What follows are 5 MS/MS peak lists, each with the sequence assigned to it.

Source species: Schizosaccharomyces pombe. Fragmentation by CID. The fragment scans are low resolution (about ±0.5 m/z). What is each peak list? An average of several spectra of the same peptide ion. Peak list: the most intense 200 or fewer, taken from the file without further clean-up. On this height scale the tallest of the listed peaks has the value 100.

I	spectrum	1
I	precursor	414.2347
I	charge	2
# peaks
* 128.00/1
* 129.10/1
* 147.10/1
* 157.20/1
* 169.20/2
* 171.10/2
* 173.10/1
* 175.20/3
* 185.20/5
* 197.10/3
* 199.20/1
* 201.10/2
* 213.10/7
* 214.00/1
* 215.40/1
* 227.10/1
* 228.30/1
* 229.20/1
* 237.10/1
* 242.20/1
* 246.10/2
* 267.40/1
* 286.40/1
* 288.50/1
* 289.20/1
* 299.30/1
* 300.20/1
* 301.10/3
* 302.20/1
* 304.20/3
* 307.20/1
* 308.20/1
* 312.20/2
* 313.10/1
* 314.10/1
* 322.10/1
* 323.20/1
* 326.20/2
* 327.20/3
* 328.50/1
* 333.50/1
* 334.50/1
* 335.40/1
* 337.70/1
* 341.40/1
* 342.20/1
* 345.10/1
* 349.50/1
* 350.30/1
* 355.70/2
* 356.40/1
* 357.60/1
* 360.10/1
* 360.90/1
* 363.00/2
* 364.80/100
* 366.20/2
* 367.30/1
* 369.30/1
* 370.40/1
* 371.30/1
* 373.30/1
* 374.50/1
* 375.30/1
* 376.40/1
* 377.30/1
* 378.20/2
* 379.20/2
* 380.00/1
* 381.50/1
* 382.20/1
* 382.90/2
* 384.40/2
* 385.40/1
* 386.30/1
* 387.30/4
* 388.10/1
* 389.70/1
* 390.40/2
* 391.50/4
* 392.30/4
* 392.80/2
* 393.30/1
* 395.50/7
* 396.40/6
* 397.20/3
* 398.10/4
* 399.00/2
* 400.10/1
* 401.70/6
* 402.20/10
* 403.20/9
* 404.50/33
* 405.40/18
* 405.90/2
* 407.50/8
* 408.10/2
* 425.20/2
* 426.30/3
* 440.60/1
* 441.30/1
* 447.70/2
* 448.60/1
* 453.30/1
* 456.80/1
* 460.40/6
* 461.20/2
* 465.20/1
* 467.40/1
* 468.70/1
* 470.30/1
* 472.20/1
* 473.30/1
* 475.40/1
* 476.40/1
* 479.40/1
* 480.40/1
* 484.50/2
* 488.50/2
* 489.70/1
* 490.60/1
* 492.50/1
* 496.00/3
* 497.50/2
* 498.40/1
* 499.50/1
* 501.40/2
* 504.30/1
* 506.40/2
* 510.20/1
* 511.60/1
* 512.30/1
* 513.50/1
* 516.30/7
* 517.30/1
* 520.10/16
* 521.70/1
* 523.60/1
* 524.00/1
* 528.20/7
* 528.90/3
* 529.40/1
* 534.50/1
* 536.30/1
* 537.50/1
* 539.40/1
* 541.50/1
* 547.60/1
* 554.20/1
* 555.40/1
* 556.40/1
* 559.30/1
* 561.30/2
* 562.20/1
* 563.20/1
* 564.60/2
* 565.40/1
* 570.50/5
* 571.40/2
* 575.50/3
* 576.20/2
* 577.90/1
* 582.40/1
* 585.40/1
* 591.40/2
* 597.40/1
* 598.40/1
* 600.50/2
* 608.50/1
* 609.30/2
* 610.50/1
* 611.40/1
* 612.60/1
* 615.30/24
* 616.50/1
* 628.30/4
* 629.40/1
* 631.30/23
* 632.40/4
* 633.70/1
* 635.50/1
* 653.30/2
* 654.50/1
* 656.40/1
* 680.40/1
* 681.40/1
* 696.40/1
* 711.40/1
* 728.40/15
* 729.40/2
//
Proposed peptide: VPDLVER (prob. 99%)
Cleavages seen: 5 of 6
Interpreted peaks: 169.20 [a2]; 175.20 [y1]; 197.10 [b2]; 304.20 [y2]; 312.20 [b3]; 364.80 [y6^2]; 516.30 [y4]; 517.30 [y4 M+1]; 631.30 [y5]; 632.40 [y5 M+1]; 728.40 [y6]; 729.40 [y6 M+1]

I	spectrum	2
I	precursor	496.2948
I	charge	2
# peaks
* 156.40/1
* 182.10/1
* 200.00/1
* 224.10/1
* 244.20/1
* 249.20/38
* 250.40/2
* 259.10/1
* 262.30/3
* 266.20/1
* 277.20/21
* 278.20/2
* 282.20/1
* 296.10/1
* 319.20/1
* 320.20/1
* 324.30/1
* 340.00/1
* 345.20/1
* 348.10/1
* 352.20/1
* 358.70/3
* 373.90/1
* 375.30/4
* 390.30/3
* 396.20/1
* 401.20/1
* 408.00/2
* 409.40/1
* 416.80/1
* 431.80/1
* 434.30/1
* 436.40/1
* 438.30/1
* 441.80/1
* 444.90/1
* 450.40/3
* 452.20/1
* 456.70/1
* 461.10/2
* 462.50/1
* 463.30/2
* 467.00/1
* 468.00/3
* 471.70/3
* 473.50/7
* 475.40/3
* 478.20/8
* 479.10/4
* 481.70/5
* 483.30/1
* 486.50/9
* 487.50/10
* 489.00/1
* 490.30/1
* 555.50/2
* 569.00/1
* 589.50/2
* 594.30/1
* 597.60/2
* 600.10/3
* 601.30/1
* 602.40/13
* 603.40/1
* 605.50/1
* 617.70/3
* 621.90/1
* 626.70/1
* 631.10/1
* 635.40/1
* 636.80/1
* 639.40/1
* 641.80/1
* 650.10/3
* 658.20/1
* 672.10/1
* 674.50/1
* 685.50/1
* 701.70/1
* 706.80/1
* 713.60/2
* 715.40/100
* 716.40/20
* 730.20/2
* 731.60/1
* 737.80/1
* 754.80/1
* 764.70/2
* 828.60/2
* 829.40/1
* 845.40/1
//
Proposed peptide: YLLNIIDK (prob. 99%)
Cleavages seen: 4 of 7
Interpreted peaks: 249.20 [a2]; 262.30 [y2]; 277.20 [b2]; 375.30 [y3]; 390.30 [b3]; 487.50 [parent-H2O^2]; 602.40 [y5]; 603.40 [y5 M+1]; 713.60 [b6-NH3]; 715.40 [y6]; 716.40 [y6 M+1]

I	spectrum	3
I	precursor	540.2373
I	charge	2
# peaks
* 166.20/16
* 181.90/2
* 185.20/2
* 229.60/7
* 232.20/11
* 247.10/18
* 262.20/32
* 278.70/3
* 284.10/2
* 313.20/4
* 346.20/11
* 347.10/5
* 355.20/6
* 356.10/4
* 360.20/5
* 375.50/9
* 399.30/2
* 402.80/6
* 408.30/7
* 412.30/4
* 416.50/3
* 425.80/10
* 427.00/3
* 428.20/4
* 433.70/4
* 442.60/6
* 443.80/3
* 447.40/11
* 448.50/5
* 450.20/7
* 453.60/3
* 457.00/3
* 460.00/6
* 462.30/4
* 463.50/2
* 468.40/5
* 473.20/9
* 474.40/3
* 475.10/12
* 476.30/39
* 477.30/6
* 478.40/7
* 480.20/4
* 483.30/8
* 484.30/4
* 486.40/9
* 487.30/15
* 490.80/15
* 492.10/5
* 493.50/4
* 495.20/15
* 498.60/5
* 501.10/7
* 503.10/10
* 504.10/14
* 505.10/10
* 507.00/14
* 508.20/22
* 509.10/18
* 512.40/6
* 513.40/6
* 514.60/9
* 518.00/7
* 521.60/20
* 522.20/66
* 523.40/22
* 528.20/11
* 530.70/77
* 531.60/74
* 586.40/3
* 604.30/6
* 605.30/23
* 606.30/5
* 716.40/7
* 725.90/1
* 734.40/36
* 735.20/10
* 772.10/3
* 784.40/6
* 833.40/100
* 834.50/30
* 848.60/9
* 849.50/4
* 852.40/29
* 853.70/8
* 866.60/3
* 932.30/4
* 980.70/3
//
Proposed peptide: VM[Oxidation]VEEEDGR (prob. 99%)
Cleavages seen: 6 of 8
Interpreted peaks: 232.20 [y2]; 247.10 [b2]; 346.20 [b3]; 476.30 [y4]; 477.30 [y4 M+1]; 490.80 [y8^2]; 604.30 [b5]; 605.30 [y5]; 606.30 [y5 M+1]; 734.40 [y6]; 833.40 [y7]; 834.50 [y7 M+1]

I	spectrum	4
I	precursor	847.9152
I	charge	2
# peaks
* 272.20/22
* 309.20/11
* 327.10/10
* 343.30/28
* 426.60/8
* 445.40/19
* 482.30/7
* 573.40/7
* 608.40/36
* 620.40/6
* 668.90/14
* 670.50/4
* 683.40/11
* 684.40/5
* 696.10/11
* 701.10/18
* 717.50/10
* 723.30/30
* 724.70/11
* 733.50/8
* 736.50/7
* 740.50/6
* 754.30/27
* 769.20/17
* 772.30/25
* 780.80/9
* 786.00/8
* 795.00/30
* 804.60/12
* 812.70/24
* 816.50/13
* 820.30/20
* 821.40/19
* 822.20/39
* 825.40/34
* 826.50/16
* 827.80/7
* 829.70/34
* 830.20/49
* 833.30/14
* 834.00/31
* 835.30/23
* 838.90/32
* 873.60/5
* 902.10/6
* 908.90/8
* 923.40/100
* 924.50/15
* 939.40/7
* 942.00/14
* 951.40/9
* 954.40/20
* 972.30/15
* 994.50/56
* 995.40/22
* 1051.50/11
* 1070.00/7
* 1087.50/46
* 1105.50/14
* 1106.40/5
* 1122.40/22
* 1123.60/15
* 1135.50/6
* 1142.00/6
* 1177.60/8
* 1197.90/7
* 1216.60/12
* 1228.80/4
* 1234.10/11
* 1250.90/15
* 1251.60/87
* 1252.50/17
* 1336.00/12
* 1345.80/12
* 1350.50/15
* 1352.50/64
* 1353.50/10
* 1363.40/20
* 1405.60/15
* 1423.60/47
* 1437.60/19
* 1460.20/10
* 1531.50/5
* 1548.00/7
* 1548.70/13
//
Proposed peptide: TGVSVEQAAEDYLNAK (prob. 99%)
Cleavages seen: 11 of 15
Interpreted peaks: 327.10 [b4-H2O]; 445.40 [y4]; 573.40 [b6]; 608.40 [y5]; 683.40 [b7-H2O]; 701.10 [b7]; 723.30 [y6]; 754.30 [b8-H2O]; 772.30 [b8]; 825.40 [b9-H2O]; 826.50 [b9-H2O M+1]; 835.30 [y7-NH3]; 838.90 [parent-H2O^2]; 923.40 [y8]; 924.50 [y8 M+1]; 954.40 [b10-H2O]; 972.30 [b10]; 994.50 [y9]; 995.40 [y9 M+1]; 1087.50 [b11]; 1105.50 [y10-NH3]; 1106.40 [y10-NH3 M+1]; 1122.40 [y10]; 1123.60 [y10 M+1]; 1251.60 [y11]; 1252.50 [y11 M+1]; 1350.50 [y12]; 1363.40 [b13]; 1437.60 [y13]; 1531.50 [b15-NH3]; 1548.70 [b15]

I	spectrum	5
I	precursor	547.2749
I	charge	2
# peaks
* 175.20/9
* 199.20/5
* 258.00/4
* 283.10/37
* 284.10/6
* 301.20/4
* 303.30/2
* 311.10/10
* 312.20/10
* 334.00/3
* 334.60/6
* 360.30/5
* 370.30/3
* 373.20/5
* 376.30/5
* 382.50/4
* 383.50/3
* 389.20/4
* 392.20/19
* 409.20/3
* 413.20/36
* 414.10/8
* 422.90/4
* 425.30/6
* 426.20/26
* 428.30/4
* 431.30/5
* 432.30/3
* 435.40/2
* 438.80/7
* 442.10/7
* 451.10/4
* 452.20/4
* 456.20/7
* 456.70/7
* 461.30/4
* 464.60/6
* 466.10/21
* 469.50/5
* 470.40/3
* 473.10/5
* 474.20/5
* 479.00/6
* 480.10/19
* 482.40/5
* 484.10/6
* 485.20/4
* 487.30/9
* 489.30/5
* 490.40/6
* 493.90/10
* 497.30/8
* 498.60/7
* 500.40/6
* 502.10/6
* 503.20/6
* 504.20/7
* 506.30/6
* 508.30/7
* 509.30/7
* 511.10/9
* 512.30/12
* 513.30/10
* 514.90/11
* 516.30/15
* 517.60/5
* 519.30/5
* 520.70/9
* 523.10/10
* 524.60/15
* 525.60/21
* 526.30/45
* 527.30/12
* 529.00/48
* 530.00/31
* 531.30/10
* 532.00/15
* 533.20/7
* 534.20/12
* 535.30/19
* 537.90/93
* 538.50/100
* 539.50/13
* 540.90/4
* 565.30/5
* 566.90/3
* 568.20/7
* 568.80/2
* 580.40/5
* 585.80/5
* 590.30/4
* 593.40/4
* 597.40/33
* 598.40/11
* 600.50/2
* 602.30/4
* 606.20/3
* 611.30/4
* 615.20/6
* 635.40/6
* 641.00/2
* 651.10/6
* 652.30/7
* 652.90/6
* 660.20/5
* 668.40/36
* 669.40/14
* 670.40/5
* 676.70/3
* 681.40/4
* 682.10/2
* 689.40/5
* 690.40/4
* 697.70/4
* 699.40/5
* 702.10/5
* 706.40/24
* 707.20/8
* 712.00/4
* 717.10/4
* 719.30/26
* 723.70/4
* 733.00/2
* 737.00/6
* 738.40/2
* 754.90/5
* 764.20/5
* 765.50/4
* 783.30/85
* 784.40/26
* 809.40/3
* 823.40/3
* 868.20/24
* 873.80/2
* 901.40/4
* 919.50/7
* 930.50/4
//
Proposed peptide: YFDAALTHR (prob. 99%)
Cleavages seen: 8 of 8
Interpreted peaks: 175.20 [y1]; 283.10 [a2]; 311.10 [b2]; 312.20 [y2]; 392.20 [y7^2]; 413.20 [y3]; 414.10 [y3 M+1]; 426.20 [b3]; 497.30 [b4]; 508.30 [y4-H2O]; 509.30 [y4-NH3]; 526.30 [y4]; 527.30 [y4 M+1]; 538.50 [parent-H2O^2]; 568.20 [b5]; 597.40 [y5]; 598.40 [y5 M+1]; 668.40 [y6]; 669.40 [y6 M+1]; 681.40 [b6]; 783.30 [y7]; 784.40 [y7 M+1]; 901.40 [b8-H2O]; 919.50 [b8]; 930.50 [y8]